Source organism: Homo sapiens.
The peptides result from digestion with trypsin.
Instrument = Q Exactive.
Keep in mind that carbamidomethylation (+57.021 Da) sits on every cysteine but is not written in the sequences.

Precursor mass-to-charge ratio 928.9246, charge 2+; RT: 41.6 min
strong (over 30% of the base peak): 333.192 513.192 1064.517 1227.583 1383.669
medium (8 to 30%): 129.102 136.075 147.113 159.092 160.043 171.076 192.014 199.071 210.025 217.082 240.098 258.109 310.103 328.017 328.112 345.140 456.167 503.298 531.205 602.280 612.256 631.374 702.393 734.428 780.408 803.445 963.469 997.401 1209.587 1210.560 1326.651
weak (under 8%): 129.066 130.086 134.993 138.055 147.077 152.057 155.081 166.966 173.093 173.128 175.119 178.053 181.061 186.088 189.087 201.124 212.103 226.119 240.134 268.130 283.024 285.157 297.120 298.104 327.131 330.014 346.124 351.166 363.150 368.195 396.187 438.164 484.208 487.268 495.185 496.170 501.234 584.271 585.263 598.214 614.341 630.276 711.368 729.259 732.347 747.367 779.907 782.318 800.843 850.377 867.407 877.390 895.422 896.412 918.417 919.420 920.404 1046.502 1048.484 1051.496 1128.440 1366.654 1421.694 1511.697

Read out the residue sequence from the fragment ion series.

The uncharged mass of the precursor at m/z 928.9246 (2+) is 1855.835 Da.

y-ion ladder, read starting at the C-terminus, from H2O plus a proton (19.018):
y1 147.113: +128.095 = K
y2 333.192: +186.079 = W
y4 503.298: +170.106 = a gap that fits A + V, or G + L/I (order open)
y6 702.393: +199.095 = a gap that fits A + Q (order open)
y7 803.445: +101.052 = T
y8 963.469: +160.024 = C(+57.02)
y9 1064.517: +101.048 = T
y10 1227.583: +163.066 = Y
y11 1326.651: +99.068 = V
y12 1383.669: +57.018 = G
Subtracting the last y ion from MH+: 473.17 = a stretch of undetermined residues

The b ladder begins at 1.007 (a proton) and is read from the N-terminus:
b2 217.082: +216.075 = a gap that fits D + T, or E + S (order open)
b3 346.124: +129.042 = E
b5 531.205: +185.081 = a gap that fits A + N, or G + Q (order open)
b6 630.276: +99.071 = V

b 346.124 plus y 1383.669 differs from the neutral mass plus two protons by 128.06 = Q

The steps fix <gap 216.075>EQGVYTCT<gap 199.095><gap 170.106>WK, where a mass stands for residues that they leave open.

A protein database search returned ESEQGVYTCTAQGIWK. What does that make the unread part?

ES weighs 216.075, for the gap of 216.075.
AQ weighs 199.096, for the gap of 199.095.
GI weighs 170.106, for the gap of 170.106.
Peptide mass: 1855.841 Da (calculated).

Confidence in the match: 0.99
Assignments: 129.102 y1-18 | 130.086 y1-17 | 136.075 immonium Y | 147.113 y1 | 155.081 internal TA-18 | 159.092 immonium W | 173.093 internal TA | 186.088 internal QG | 189.087 a2 | 199.071 b2-18 | 217.082 b2 | 240.098 internal EQ-18 | 258.109 internal EQ | 285.157 internal QGV | 327.131 internal SEQ-18 | 328.112 b3-18 | 333.192 y2 | 345.140 internal SEQ | 346.124 b3 | 503.298 y4 | 513.192 b5-18 | 531.205 b5 | 602.280 a6 | 612.256 b6-18 | 630.276 b6 | 702.393 y6 | 747.367 y13-18^2 | 803.445 y7 | 963.469 y8 | 1046.502 y9-18 | 1064.517 y9 | 1210.560 y10-17 | 1227.583 y10 | 1326.651 y11 | 1366.654 y12-17 | 1383.669 y12